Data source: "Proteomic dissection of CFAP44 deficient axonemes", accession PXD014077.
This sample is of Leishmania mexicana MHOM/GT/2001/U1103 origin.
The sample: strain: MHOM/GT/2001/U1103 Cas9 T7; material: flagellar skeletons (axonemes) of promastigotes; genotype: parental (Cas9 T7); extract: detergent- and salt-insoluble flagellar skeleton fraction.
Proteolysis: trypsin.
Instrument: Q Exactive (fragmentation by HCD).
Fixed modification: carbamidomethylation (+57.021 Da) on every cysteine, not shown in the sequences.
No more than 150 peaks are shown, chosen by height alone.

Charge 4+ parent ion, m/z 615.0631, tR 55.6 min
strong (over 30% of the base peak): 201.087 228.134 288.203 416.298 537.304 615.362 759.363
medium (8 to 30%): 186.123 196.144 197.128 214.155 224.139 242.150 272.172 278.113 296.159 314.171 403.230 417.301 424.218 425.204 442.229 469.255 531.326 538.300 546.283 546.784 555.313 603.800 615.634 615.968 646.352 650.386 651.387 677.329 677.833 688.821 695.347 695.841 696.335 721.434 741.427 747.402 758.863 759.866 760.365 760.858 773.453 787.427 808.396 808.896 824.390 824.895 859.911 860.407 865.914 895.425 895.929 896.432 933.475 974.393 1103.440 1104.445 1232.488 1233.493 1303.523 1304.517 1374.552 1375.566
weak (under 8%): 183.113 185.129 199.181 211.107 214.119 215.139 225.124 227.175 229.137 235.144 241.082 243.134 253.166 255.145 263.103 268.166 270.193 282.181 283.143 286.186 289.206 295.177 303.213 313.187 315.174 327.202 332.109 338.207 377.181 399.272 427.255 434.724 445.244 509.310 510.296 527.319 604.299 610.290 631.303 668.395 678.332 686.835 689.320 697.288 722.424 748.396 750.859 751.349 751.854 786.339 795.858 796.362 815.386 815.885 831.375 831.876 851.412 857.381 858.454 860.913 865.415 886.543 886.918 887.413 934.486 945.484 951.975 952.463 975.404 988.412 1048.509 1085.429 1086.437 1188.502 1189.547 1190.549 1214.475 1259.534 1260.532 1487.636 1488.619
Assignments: [(214.16, "a2+"), (224.14, "b2-H2O+"), (225.12, "b2-NH3+"), (242.15, "b2+"), (286.19, "y2-NH3+"), (295.18, "b3-H2O+"), (296.16, "b3-NH3+"), (303.21, "y2+"), (313.19, "b3+"), (314.17, "int. LAE"), (315.17, "int. LAE isotope"), (332.11, "int. TDD"), (399.27, "y3-NH3+"), (416.30, "y3+"), (417.30, "y3+ isotope"), (424.22, "b4-H2O+"), (425.20, "b4-NH3+"), (427.26, "int. LAEL"), (442.23, "b4+"), (527.32, "a5+"), (531.33, "y4+"), (537.30, "b5-H2O+"), (555.31, "b5+"), (646.35, "y5+"), (650.39, "b6-H2O+"), (651.39, "b6-H2O+ isotope"), (668.40, "b6+"), (686.84, "y11-NH3++"), (695.35, "y11++"), (747.40, "y6+"), (750.86, "y12-H2O++"), (751.35, "y12-NH3++"), (751.85, "y12-NH3++ isotope"), (815.39, "y13-H2O++"), (815.89, "y13-H2O++ isotope"), (824.39, "y13++"), (824.90, "y13++ isotope"), (859.91, "y14++"), (860.41, "y14++ isotope"), (860.91, "y14++ 2nd isotope"), (886.92, "y15-NH3++"), (887.41, "y15-NH3++ isotope"), (895.43, "y15++"), (895.93, "y15++ isotope"), (896.43, "y15++ 2nd isotope"), (933.48, "y7+"), (934.49, "y7+ isotope"), (951.98, "y16++"), (1048.51, "y8+")]
Interpretation: QLAELLAAEEGQRDWTDDIRK (0.99)
Formula: C105H169N31O37
Share of listed intensity explained: 38%
Bonds covered: 15 of 20
Residues the ladder does not order: Q1-L2, G11-R13, R20-K21